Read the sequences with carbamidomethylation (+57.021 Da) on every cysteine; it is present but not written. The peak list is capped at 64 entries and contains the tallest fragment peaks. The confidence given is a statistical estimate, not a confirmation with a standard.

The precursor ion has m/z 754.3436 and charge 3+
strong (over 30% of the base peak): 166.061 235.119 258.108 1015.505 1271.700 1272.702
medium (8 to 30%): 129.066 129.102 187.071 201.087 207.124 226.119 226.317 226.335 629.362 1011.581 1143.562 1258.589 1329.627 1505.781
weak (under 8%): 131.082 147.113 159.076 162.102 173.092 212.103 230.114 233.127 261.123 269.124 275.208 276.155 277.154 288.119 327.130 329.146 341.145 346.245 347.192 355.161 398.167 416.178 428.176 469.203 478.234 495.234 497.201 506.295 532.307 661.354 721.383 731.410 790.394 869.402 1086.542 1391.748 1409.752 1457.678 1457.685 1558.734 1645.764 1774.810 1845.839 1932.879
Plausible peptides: {"AGEASAESTGAADGAPQEEGEAKK": "99%"}
Monoisotopic mass: 2260.0091 Da | Mass error: -0.1 ppm | Share of listed intensity explained: 39% | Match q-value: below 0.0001 | Neutral mass: 2260.009 Da | Order not fixed by the main ion series: A1-G2, G10-A11, P16-Q17, G20-E21
Annotation:
129.066 → b2
129.102 → y1-18
147.113 → y1
226.119 → int(GAP)
230.114 → a3
258.108 → b3
275.208 → y2
288.119 → int(EAS)
329.146 → b4
341.145 → int(DGAP)
346.245 → y3
355.161 → int(PQE)
398.167 → b5-18
416.178 → b5
469.203 → b6-18
532.307 → y5
661.354 → y6
790.394 → y7
1015.505 → y9
1086.542 → y10
1143.562 → y11
1258.589 → y12
1329.627 → y13
1457.685 → y15
1558.734 → y16
1645.764 → y17
1774.810 → y18
1845.839 → y19
1932.879 → y20
Looks chimeric with: PHPYPALTPEQKK, 2+, precursor 753.41. Ions: b2 235.119, b4 495.234, y5 629.362, y9 1011.581, y11 1271.700

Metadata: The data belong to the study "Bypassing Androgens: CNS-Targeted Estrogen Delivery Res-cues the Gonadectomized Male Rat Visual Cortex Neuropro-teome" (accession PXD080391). Species: Rattus norvegicus. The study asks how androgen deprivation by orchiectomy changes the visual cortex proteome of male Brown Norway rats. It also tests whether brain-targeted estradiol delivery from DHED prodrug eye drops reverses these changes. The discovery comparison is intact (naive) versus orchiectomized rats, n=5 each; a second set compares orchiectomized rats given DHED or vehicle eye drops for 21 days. Protease for the digest: trypsin. The experiment used Orbitrap Exploris 480 as its mass spectrometer.